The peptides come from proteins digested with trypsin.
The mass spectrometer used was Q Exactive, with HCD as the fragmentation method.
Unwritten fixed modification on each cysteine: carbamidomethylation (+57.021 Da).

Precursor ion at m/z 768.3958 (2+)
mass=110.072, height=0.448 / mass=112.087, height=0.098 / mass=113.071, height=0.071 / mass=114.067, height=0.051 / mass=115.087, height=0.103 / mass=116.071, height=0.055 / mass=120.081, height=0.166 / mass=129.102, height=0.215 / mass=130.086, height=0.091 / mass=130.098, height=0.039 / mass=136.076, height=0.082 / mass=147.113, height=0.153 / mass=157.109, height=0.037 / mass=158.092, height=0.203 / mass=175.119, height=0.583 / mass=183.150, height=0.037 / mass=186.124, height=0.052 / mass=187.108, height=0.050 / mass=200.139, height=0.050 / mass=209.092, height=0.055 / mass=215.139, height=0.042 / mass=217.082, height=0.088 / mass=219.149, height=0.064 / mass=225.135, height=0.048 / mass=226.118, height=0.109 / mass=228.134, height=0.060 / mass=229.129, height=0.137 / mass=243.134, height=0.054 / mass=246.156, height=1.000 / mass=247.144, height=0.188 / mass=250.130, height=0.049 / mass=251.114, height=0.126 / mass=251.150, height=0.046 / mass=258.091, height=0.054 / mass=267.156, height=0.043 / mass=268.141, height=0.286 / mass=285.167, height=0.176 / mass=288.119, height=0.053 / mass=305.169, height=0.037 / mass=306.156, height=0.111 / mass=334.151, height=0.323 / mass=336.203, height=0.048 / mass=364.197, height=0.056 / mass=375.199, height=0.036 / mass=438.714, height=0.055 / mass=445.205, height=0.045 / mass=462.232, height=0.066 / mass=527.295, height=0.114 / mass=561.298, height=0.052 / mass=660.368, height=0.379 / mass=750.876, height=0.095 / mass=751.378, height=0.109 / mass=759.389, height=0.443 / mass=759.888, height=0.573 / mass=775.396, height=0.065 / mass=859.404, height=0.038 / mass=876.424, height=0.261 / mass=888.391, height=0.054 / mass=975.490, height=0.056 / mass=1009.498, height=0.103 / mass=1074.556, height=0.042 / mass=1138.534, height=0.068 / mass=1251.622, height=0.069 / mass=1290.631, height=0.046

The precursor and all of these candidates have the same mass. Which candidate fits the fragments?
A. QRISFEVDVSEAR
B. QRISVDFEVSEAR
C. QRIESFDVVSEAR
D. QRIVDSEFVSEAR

QRIESFDVVSEAR (C).

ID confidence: 99%
Peaks accounted for: 175.119 (y1); 246.156 (y2); 375.199 (y3); 462.232 (y4); 561.298 (y5); 660.368 (y6); 775.396 (y7); 1009.498 (y9); 1138.534 (y10); 1251.622 (y11); 285.167 (b2); 527.295 (b4); 876.424 (b7); 438.714 (b7++); 975.490 (b8); 1074.556 (b9); 1290.631 (b11); 157.109 (y1-H2O); 158.092 (y1-NH3); 229.129 (y2-NH3); 445.205 (y4-NH3); 267.156 (b2-H2O); 268.141 (b2-NH3); 859.404 (b7-NH3); 759.389 (parent-H2O++); 759.888 (parent-NH3++); 187.108 (internal-VS); 215.139 (internal-IE-CO); 217.082 (internal-ES); 243.134 (internal-IE); 288.119 (internal-SEA); 112.087 (imm R-NH3); 120.081 (imm F)